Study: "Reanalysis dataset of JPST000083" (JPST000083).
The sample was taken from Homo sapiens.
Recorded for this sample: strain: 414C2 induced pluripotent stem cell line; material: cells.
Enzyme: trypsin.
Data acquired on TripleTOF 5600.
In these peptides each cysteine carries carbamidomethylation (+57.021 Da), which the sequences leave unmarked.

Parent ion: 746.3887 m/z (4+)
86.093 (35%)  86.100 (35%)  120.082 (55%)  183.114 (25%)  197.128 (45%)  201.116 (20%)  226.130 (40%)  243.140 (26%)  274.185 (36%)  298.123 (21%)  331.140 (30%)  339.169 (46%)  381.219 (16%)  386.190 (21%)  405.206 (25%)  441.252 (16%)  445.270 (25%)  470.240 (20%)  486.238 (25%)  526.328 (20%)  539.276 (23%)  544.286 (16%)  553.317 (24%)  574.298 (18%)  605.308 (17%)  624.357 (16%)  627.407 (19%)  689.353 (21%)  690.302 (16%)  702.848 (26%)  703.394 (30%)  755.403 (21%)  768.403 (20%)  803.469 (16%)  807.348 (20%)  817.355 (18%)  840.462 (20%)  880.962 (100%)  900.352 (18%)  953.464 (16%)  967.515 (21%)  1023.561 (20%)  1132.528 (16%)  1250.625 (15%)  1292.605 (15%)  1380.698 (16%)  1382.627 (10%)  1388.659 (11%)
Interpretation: [Gln->pyro-Glu]-QLNLSAMPVLTAPQLIGLYICEENRR
ID confidence: probable, 90%
Modifications: cyclisation to pyroglutamate on the N-terminus; Elemental formula: C131H216N36O39S2; Calculated mass: 2981.5467 Da; Bond coverage: 7 of 25; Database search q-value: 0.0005; Species: Homo sapiens
Explained peaks:
445.270 y3
574.298 y4
768.403 y12^2
880.962 y14^2
1023.561 y17^2
339.169 b3
539.276 b5
1292.605 y10-NH3
702.848 y11-H2O^2
197.128 a2
441.252 MPVL internal